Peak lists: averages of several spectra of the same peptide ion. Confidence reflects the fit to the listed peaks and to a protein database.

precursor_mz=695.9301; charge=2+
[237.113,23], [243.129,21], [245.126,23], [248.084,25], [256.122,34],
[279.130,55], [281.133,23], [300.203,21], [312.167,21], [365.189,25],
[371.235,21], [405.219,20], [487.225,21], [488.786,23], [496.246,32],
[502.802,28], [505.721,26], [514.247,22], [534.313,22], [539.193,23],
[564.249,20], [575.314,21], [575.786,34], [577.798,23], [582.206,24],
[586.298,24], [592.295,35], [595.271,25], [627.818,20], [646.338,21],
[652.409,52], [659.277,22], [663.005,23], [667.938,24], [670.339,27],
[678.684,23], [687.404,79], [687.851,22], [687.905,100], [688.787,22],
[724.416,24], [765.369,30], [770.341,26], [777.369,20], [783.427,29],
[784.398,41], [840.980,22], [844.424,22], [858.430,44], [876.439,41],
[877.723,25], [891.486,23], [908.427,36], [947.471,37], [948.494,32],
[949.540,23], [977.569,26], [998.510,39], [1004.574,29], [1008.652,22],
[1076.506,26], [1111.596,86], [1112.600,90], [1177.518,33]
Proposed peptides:
1. RPEIQVPALVLR (good)
Molecular formula: C63H111N19O16
Cleavages seen: 3 of 11
Stretches of unproven order: R1-E3, I4-A8, V10-R12
Assigned peaks: precursor-NH3++ iso1 (687.91), precursor-NH3++ (687.40), b9 (1004.57), b9++ (502.80), b3-H2O (365.19), b8 (891.49), y9 (1008.65)

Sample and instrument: Taxon: Zea mays. Precursors were fragmented using CID.